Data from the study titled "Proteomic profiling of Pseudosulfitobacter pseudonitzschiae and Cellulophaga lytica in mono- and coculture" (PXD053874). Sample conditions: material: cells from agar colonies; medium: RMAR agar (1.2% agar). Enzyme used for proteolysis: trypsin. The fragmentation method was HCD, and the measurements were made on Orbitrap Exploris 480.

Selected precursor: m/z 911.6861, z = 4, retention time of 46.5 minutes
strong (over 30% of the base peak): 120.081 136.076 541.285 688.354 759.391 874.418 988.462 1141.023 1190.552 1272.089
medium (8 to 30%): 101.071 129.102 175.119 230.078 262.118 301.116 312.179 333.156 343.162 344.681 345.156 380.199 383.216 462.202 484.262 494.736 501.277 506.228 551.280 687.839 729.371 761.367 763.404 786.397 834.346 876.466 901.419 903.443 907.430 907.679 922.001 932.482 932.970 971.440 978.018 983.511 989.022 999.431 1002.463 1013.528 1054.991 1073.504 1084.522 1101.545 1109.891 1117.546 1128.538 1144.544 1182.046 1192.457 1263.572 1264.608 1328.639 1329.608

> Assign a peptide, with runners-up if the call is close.
FNAEEEKGGDDFAEQLSKLGDVYINDAFGTAHR
Conf.: probable, 90%
Runners-up: none

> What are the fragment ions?
imm Q = 101.071, imm F = 120.081, imm Y = 136.076, y1+ = 175.119, internal-ND = 230.078, b2+ = 262.118, internal-NDA = 301.116, y2+ = 312.179, b3+ = 333.156, internal-IND = 343.162, y6++ = 344.681, y7++ = 380.199, y3+ = 383.216, b4+ = 462.202, y4+ = 484.262, y9++ = 494.736, internal-YIND = 506.228, y5+ = 541.285, y10++ = 551.280, y6+ = 688.354, y7+ = 759.391, b15++ = 834.346, y8+ = 874.418, precursor-NH3++++ = 907.430, precursor-NH3++++ M+1 = 907.679, y17++ = 932.482, y9-NH3+ = 971.440, y9+ = 988.462, y18++ = 989.022, b19++ = 1054.991, y10-NH3+ = 1084.522, y10+ = 1101.545, b21++ = 1141.023, b22-NH3++ = 1182.046, b22++ = 1190.552, b11+ = 1192.457, b23-NH3++ = 1263.572, y11+ = 1264.608, b23++ = 1272.089, b24++ = 1328.639

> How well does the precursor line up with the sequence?
We calculate m/z 911.6788, so the error is +8.0 ppm.